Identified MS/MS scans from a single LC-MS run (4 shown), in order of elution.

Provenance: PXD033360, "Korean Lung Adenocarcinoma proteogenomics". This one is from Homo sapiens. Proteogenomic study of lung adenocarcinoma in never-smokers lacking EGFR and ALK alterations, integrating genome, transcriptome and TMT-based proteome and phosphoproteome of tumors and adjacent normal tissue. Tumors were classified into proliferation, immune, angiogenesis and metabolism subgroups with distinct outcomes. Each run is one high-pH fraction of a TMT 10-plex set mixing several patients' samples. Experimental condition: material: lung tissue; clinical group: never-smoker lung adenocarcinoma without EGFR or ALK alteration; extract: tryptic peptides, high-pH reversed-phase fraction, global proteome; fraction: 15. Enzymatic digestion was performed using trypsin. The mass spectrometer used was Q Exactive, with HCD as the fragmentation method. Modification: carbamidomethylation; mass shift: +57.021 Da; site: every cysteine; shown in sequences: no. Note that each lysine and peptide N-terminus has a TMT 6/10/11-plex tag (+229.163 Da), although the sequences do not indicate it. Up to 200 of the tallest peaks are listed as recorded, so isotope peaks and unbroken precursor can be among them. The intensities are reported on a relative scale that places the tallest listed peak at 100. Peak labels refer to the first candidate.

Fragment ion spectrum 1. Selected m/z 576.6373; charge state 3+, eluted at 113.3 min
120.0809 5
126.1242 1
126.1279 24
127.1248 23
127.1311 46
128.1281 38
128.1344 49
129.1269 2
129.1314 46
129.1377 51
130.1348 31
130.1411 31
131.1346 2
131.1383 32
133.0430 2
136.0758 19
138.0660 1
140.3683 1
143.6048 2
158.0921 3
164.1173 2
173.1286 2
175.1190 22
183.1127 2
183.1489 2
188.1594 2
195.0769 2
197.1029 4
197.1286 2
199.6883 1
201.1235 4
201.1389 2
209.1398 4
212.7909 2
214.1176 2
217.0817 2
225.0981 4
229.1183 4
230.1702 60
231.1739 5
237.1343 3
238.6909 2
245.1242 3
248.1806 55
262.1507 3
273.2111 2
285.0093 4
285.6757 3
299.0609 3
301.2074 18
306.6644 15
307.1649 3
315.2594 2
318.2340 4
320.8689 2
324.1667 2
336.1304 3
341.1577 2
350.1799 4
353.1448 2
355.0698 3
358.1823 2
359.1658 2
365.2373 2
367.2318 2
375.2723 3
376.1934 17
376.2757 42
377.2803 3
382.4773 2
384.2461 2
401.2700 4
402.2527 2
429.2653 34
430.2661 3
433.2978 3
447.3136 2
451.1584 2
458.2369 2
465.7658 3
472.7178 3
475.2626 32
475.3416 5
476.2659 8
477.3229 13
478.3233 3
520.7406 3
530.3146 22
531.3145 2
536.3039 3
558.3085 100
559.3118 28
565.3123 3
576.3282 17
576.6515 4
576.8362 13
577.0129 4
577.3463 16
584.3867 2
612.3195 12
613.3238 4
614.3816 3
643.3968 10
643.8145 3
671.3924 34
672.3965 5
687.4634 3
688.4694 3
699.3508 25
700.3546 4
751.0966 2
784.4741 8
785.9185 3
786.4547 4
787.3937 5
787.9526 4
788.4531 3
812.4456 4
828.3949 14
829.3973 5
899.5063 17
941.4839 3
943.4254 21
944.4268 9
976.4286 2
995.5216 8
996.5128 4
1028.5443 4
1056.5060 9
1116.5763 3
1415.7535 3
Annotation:
y1	175.1190
y2	262.1507
y3	376.1934
y4	475.2626
y5	612.3195
y5^2	306.6644
y6	699.3508
y6^2	350.1799
y7	828.3949
y8	943.4254
y9	1056.5060
b1	301.2074
b2	429.2653
b3	558.3085
b4	671.3924
b5	784.4741
b6	899.5063
b7	1028.5443
y1-17	158.0921
y2-17	245.1242
y3-18	358.1823
y3-17	359.1658
y4-17	458.2369
a1	273.2111
a2	401.2700
a3	530.3146
a4	643.3968
int SH-28	197.1029
int LD-28	201.1235
int HV-28	209.1398
int VN	214.1176
int ES	217.0817
int SH	225.0981
int LD	229.1183
int HV	237.1343
int SHV	324.1667
whole tag	230.1702
reporter ion	126.1242
reporter ion	126.1279
reporter ion	127.1248
reporter ion	127.1311
reporter ion	128.1281
reporter ion	128.1344
reporter ion	129.1269
reporter ion	129.1314
reporter ion	129.1377
reporter ion	130.1348
reporter ion	130.1411
reporter ion	131.1346
reporter ion	131.1383
whole tag 13C	231.1739
y5^2 13C	307.1649
b2 13C	430.2661
y4 13C	476.2659
a3 13C	531.3145
b3 13C	559.3118
y5 13C	613.3238
b4 13C	672.3965
y6 13C	700.3546
y7 13C	829.3973
y8 13C	944.4268
Peptide: AQEILDESHVNSR isolated at M+1 - confident, 99%
PTMs: only the fixed ones
Intensity explained: 74%

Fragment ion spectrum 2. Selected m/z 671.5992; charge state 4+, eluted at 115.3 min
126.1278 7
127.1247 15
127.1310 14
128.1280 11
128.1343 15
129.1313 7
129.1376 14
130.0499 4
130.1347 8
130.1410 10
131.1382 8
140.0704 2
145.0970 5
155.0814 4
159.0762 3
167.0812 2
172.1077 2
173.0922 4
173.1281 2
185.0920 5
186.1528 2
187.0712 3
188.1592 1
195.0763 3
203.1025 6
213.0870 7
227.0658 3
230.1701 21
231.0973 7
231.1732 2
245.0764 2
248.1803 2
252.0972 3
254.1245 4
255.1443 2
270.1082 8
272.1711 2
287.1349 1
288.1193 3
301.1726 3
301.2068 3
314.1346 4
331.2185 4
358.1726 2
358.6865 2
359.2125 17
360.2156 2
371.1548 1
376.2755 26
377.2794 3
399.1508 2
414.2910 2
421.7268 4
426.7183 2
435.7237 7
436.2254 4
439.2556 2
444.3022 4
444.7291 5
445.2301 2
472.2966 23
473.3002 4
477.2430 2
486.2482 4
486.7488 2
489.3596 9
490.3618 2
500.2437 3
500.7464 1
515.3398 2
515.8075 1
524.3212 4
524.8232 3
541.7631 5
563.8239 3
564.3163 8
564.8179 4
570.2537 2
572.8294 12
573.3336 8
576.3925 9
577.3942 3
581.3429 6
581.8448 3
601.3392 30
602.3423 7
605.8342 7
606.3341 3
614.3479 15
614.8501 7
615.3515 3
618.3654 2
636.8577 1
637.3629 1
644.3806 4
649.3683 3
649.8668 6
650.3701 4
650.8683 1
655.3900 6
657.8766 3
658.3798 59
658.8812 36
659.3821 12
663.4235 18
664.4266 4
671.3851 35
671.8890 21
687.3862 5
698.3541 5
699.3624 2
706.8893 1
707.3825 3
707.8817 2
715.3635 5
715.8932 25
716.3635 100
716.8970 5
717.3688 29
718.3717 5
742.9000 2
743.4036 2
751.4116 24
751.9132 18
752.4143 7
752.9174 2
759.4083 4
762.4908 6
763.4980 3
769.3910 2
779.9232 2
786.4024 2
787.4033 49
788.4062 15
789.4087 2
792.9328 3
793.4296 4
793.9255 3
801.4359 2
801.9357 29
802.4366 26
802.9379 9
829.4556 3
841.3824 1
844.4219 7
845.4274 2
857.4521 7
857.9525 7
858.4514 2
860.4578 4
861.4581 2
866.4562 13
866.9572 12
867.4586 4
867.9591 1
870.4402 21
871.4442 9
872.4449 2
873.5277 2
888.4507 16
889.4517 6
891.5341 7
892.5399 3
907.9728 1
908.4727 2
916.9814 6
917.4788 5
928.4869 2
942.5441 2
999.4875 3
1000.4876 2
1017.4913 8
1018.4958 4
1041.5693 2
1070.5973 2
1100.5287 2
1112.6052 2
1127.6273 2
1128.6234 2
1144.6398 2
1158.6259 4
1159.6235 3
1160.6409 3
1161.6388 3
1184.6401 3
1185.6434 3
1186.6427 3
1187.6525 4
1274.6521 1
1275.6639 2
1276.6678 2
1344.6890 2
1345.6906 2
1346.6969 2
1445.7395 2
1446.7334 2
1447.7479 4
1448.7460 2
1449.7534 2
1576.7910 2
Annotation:
y1	376.2755
y2	489.3596
y3	576.3925
y4	663.4235
y5	762.4908
y6	891.5341
y7^2	524.3212
y8^2	581.3429
b1	359.2125
b2	472.2966
b3	601.3392
b4	716.3635
b5	787.4033
b6	888.4507
b7	1017.4913
y6-18	873.5277
y7-17^2	515.8075
y8-17^2	572.8294
b4-18	698.3541
b5-18	769.3910
b6-18	870.4402
b7-18	999.4875
b8-18	1100.5287
a1	331.2185
a2	444.3022
a5	759.4083
a6	860.4578
int AT-28	145.0970
int AT-18	155.0814
int DA-28	159.0762
int AT	173.0922
int DA	187.0712
int TE-28	203.1025
int TE-18	213.0870
int ED-18	227.0658
int TE	231.0973
int ED	245.0764
int DAT-18	270.1082
int DAT	288.1193
whole tag	230.1701
reporter ion	126.1278
reporter ion	127.1247
reporter ion	127.1310
reporter ion	128.1280
reporter ion	128.1343
reporter ion	129.1313
reporter ion	129.1376
reporter ion	130.1347
reporter ion	130.1410
reporter ion	131.1382
whole tag 13C	231.1732
b1 13C	360.2156
y1 13C	377.2794
b2 13C	473.3002
y2 13C	490.3618
y7^2 13C	524.8232
y8-17^2 13C	573.3336
y3 13C	577.3942
y8^2 13C	581.8448
b3 13C	602.3423
y4 13C	664.4266
b4-18 13C	699.3624
b4 13C	717.3688
b4 13C2	718.3717
y5 13C	763.4980
b5 13C	788.4062
b5 13C2	789.4087
a6 13C	861.4581
b6-18 13C	871.4442
b6-18 13C2	872.4449
b6 13C	889.4517
y6 13C	892.5399
b7-18 13C	1000.4876
b7 13C	1018.4958
Peptide: ELEDATETADAM[Oxidation]NREVSSLK - probable, 90%
PTMs: oxidation on M12
Intensity explained: 51%

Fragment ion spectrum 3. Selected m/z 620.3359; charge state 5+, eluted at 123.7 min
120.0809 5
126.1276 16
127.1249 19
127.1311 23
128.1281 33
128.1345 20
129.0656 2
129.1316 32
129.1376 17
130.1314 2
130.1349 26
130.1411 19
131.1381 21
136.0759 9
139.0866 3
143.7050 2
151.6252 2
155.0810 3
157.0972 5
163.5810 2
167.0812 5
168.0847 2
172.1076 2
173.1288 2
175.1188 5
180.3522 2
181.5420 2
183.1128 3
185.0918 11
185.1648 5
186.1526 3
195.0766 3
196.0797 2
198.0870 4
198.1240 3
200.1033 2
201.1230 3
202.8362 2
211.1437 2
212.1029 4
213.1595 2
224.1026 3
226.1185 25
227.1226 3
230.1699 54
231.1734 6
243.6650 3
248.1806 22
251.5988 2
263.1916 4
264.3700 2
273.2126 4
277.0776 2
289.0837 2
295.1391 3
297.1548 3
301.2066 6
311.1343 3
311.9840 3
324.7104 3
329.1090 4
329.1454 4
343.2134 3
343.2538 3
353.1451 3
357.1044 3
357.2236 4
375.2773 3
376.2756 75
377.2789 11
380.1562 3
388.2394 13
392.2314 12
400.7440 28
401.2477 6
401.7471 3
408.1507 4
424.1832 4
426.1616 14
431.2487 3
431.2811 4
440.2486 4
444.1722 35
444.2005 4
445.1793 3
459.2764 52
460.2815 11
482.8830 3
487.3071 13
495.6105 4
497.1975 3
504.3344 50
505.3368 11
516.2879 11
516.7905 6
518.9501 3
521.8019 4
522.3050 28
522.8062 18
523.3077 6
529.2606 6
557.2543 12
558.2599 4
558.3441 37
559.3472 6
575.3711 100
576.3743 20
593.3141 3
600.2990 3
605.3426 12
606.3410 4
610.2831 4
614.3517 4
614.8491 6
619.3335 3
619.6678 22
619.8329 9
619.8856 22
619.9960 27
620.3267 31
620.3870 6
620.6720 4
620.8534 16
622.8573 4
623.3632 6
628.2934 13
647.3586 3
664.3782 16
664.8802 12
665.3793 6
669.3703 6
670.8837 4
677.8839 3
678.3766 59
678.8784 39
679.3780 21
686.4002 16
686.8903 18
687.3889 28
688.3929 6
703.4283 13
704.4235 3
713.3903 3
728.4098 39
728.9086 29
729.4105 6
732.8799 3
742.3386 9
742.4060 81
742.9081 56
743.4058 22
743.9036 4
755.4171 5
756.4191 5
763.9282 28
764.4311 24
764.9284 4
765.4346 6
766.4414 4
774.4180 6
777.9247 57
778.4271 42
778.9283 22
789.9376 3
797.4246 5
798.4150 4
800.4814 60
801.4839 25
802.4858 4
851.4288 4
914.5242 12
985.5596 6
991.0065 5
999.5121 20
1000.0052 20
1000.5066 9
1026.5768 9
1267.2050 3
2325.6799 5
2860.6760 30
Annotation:
y1	376.2756
y2	504.3344
y3	575.3711
y4	703.4283
y5	800.4814
y5^2	400.7440
y6	914.5242
y7	985.5596
b1	301.2066
b2	388.2394
b3	459.2764
b4	558.3441
b5	687.3889
b6	774.4180
b8^2	522.3050
b10^2	614.3517
b11^2	678.3766
b12^2	742.4060
b13^2	777.9247
b18^2	999.5121
y2-17	487.3071
y4-17	686.4002
y5-17^2	392.2314
y14-17^2	798.4150
b5-18	669.3703
b8-17	1026.5768
b10-18^2	605.3426
a1	273.2126
a3	431.2811
int PS-28	157.0972
int PS-18	167.0812
int QA-28	172.1076
int SL-28	173.1288
int SL-18	183.1128
int PS	185.0918
int PQ-28	198.1240
int QA	200.1033
int SL	201.1230
int NP	212.1029
int PQ	226.1185
int QAP	297.1548
int PSGS	329.1454
int SLR	357.2236
int PSGSD	444.1722
int PSGSDL	557.2543
whole tag	230.1699
reporter ion	126.1276
reporter ion	127.1249
reporter ion	127.1311
reporter ion	128.1281
reporter ion	128.1345
reporter ion	129.1316
reporter ion	129.1376
reporter ion	130.1314
reporter ion	130.1349
reporter ion	130.1411
reporter ion	131.1381
int PQ 13C	227.1226
whole tag 13C	231.1734
y1 13C	377.2789
y5^2 13C	401.2477
y5^2 13C2	401.7471
int PSGSD 13C	445.1793
b3 13C	460.2815
y2 13C	505.3368
b8^2 13C	522.8062
b8^2 13C2	523.3077
int PSGSDL 13C	558.2599
b4 13C	559.3472
y3 13C	576.3743
b10^2 13C	614.8491
b11^2 13C	678.8784
b11^2 13C2	679.3780
b5 13C	688.3929
b12^2 13C	742.9081
b12^2 13C2	743.4058
b12^2 13C3	743.9036
b13^2 13C	778.4271
b13^2 13C2	778.9283
y5 13C	801.4839
y5 13C2	802.4858
b18^2 13C	1000.0052
b18^2 13C2	1000.5066
Peptide: ASAVESLRPSQQAPSGSDLANPQAQK isolated at M+2 - confident, 99%
PTMs: only the fixed ones
Intensity explained: 71%

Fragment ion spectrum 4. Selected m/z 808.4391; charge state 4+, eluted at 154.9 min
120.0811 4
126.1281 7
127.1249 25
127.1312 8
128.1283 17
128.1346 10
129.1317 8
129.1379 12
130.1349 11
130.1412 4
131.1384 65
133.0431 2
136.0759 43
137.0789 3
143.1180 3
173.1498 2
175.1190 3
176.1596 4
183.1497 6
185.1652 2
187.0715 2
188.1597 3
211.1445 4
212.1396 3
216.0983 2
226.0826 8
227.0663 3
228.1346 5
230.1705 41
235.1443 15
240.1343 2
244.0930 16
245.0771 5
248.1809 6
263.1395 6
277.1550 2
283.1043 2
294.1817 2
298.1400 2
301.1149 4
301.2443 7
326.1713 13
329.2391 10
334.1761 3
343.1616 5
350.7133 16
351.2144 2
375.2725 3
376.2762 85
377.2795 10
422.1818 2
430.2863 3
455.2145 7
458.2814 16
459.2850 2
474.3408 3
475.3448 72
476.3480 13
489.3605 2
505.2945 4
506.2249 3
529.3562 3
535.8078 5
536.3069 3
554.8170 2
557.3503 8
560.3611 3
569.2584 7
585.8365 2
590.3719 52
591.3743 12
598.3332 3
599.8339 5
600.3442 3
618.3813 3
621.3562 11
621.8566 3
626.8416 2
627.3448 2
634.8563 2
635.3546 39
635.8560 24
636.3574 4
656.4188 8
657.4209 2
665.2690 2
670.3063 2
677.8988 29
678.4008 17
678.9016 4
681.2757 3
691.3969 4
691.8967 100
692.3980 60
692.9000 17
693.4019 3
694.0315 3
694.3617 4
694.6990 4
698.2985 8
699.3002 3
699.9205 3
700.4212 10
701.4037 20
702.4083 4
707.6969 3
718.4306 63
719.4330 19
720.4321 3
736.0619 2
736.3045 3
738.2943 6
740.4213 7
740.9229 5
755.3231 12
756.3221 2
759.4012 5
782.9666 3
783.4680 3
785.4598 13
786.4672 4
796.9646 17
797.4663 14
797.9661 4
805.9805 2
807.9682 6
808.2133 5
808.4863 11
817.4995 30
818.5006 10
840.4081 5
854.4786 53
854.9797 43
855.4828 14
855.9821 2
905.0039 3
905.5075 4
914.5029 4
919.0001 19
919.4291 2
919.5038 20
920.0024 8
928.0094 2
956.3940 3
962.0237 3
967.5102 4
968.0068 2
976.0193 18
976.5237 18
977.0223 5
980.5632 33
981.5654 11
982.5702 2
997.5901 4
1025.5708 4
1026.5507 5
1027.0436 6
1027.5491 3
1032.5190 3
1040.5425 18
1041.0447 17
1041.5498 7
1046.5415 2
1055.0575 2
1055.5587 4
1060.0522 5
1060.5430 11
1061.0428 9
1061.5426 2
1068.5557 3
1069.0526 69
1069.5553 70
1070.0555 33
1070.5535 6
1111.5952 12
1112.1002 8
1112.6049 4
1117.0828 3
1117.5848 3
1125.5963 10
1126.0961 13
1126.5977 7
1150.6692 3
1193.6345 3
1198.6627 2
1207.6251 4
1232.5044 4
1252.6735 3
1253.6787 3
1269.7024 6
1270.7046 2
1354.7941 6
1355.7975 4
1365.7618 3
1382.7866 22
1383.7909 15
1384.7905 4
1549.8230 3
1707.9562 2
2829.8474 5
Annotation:
y1	376.2762
y2	475.3448
y3	590.3719
y4	718.4306
y5	817.4995
y6	980.5632
y8	1150.6692
b1	329.2391
b2	458.2814
b3	557.3503
b4	656.4188
b5	785.4598
b6	914.5029
b7^2	535.8078
b8	1198.6627
b8^2	599.8339
b9	1269.7024
b9^2	635.3546
b10	1382.7866
b10^2	691.8967
b11^2	740.4213
b12^2	796.9646
b13	1707.9562
b13^2	854.4786
b14^2	919.0001
b15^2	976.0193
b16^2	1040.5425
b17^2	1069.0526
b18^2	1125.5963
y4-18	700.4212
y4-17	701.4037
y4-18^2	350.7133
b9-17	1252.6735
b9-17^2	626.8416
b10-17	1365.7618
b15-17^2	967.5102
b17-18^2	1060.0522
b17-17^2	1060.5430
b18-17^2	1117.0828
a1	301.2443
a2	430.2863
a3	529.3562
a10	1354.7941
int IP-28	183.1497
int EG	187.0715
int IP	211.1445
int EN-28	216.0983
int EN-18	226.0826
int DE-18	227.0663
int VQ	228.1346
int YV-28	235.1443
int EN	244.0930
int DE	245.0771
int YV	263.1395
int IY	277.1550
int NEG-18	283.1043
int NEG	301.1149
int PLD	326.1713
int GIY	334.1761
int VQD	343.1616
int PLDE	455.2145
int YVQD	506.2249
int PLDEN	569.2584
int PLDENE	698.2985
Imm-Y	136.0759
whole tag	230.1705
reporter ion	126.1281
reporter ion	127.1249
reporter ion	127.1312
reporter ion	128.1283
reporter ion	128.1346
reporter ion	129.1317
reporter ion	129.1379
reporter ion	130.1349
reporter ion	130.1412
reporter ion	131.1384
Imm-Y 13C	137.0789
y4-18^2 13C	351.2144
y1 13C	377.2795
b2 13C	459.2850
y2 13C	476.3480
b7^2 13C	536.3069
y3 13C	591.3743
b9-17^2 13C	627.3448
b9^2 13C	635.8560
b9^2 13C2	636.3574
b4 13C	657.4209
b10^2 13C	692.3980
b10^2 13C2	692.9000
b10^2 13C3	693.4019
int PLDENE 13C	699.3002
y4-17 13C	702.4083
y4 13C	719.4330
y4 13C2	720.4321
b11^2 13C	740.9229
b5 13C	786.4672
b12^2 13C	797.4663
b12^2 13C2	797.9661
y5 13C	818.5006
b13^2 13C	854.9797
b13^2 13C2	855.4828
b13^2 13C3	855.9821
b14^2 13C	919.5038
b14^2 13C2	920.0024
b15-17^2 13C	968.0068
b15^2 13C	976.5237
b15^2 13C2	977.0223
y6 13C	981.5654
y6 13C2	982.5702
b16^2 13C	1041.0447
b16^2 13C2	1041.5498
b17-17^2 13C	1061.0428
b17-17^2 13C2	1061.5426
b17^2 13C	1069.5553
b17^2 13C2	1070.0555
b17^2 13C3	1070.5535
b18-17^2 13C	1117.5848
b18^2 13C	1126.0961
b18^2 13C2	1126.5977
b9-17 13C	1253.6787
b9 13C	1270.7046
a10 13C	1355.7975
b10 13C	1383.7909
b10 13C2	1384.7905
Peptide: VEVVEERQAIPLDENEGIYVQDVK isolated at M+1 - confident, 99%
PTMs: only the fixed ones
Intensity explained: 85%